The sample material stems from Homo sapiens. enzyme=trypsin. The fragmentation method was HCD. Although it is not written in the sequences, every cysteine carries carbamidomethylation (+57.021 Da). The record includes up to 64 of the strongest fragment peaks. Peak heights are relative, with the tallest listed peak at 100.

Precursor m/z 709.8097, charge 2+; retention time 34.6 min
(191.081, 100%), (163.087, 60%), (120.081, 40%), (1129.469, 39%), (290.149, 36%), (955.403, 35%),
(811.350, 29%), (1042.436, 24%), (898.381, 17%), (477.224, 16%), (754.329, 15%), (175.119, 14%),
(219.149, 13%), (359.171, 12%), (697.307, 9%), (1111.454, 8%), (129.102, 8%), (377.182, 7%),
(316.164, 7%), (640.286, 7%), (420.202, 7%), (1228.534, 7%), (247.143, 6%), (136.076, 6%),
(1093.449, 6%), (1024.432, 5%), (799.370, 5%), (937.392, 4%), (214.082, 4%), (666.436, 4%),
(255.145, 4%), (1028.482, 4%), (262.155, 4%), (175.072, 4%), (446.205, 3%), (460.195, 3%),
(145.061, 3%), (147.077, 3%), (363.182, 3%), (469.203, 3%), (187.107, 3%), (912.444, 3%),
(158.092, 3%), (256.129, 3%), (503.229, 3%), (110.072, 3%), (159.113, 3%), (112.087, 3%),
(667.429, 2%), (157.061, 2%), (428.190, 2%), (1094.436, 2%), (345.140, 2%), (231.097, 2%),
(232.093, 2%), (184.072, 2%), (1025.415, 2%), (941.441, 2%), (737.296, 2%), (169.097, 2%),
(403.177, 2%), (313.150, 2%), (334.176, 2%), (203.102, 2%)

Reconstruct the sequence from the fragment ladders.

A precursor at m/z 709.8097 with charge 2+ means a neutral mass of 1417.605 Da.

The y ions, taken from the C-terminus, build up from water plus a proton (19.018):
y1 175.119: +156.101 = R
y3 363.182: +188.063 = possibly G + M, or S + T (order not shown)
y4 420.202: +57.020 = G
y5 477.224: +57.022 = G
y6 640.286: +163.062 = Y
y7 697.307: +57.021 = G
y8 754.329: +57.022 = G
y9 811.350: +57.021 = G
y10 898.381: +87.031 = S
y11 955.403: +57.022 = G
y12 1042.436: +87.033 = S
y13 1129.469: +87.033 = S
y14 1228.534: +99.065 = V
How far from the last y ion to MH+? 190.08 = F with the terminal +43.01

From the N-terminus, the b series, with one proton (1.007) as its origin:
b1 191.081: +190.074 = F with the terminal +43.01
b2 290.149: +99.068 = V
b3 377.182: +87.033 = S

So far the sequence reads [+43.0058]-FVSSGSGGGYGG<188.063>R, with masses in place of the unread parts.

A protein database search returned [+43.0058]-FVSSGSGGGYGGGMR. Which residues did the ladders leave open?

188.063 = GM (calculated 188.062)
The whole peptide comes to 1417.604 Da, against 1417.605 measured.

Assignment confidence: 99%
Explained peaks: 112.087 Imm-R-NH3, 120.081 Imm-F, 136.076 Imm-Y, 145.061 internal SG, 147.077 internal SS-CO, 157.061 internal SS-H2O, 158.092 y1-NH3, 159.113 internal VS-CO, 163.087 a1, 169.097 internal VS-H2O, 175.072 internal SS, 175.119 y1, 187.107 internal VS, 191.081 b1, 214.082 internal SSG-H2O, 232.093 internal SSG, 262.155 a2, 290.149 b2, 359.171 b3-H2O, 363.182 y3, 377.182 b3, 403.177 y4-NH3, 420.202 y4, 446.205 b4-H2O, 460.195 y5-NH3, 469.203 y11-H2O²⁺, 477.224 y5, 503.229 b5-H2O, 640.286 y6, 697.307 y7, 737.296 y8-NH3, 754.329 y8, 811.350 y9, 898.381 y10, 937.392 y11-H2O, 955.403 y11, 1024.432 y12-H2O, 1025.415 y12-NH3, 1042.436 y12, 1111.454 y13-H2O, 1129.469 y13, 1228.534 y14